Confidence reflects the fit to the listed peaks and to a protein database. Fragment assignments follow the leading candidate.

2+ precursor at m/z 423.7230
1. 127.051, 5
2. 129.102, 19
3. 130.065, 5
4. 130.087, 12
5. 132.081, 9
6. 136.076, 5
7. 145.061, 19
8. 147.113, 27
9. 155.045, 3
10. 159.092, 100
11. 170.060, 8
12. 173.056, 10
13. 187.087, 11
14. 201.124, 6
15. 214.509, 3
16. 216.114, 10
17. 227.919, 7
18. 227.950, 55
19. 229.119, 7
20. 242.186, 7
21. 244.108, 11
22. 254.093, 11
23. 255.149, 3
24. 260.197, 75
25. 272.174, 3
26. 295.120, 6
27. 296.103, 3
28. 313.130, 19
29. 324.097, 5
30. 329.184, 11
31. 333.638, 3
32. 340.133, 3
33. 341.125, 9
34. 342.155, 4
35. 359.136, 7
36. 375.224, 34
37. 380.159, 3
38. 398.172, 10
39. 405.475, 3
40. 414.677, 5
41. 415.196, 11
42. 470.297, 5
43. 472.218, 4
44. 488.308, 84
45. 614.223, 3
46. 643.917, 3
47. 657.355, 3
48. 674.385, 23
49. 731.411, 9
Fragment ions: 147.113 -> y1 +K, 260.197 -> y2 +L, 375.224 -> y3 +D, 488.308 -> y4 +L, 674.385 -> y5 +W, 731.411 -> y6 +G, 173.056 -> b2 +DG, 359.136 -> b3 +W, 472.218 -> b4 +L, 129.102 -> y1-H2O, 130.087 -> y1-NH3, 242.186 -> y2-H2O, 470.297 -> y4-H2O, 657.355 -> y5-NH3, 329.184 -> y5-NH3++, 155.045 -> b2-H2O, 341.125 -> b3-H2O, 145.061 -> a2, 201.124 -> LD-CO internal, 216.114 -> GW-CO internal, 229.119 -> LD internal, 244.108 -> GW internal, 415.196 -> WLD internal, 159.092 -> imm(W)
First choice: DGWLDLK
Estimated probability: 99%
Also possible: n/a
Chemical formula: C39H59N9O12
Precursor mass error: +3.7 ppm
Share of listed intensity explained: 72%
Bonds covered: 6 of 6
From protein: medium-chain acyl-CoA ligase (ACSM2A, A0A0P6J0N2)
Residues whose order the peaks leave open: none

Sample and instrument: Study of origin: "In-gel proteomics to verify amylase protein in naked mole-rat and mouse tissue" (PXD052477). Species in the dataset: Mus musculus and Heterocephalus glaber. Sample conditions: extract: in-gel tryptic digest. The proteins underwent trypsin digestion. The fragmentation method was HCD, and the measurements were made on Orbitrap Exploris 480.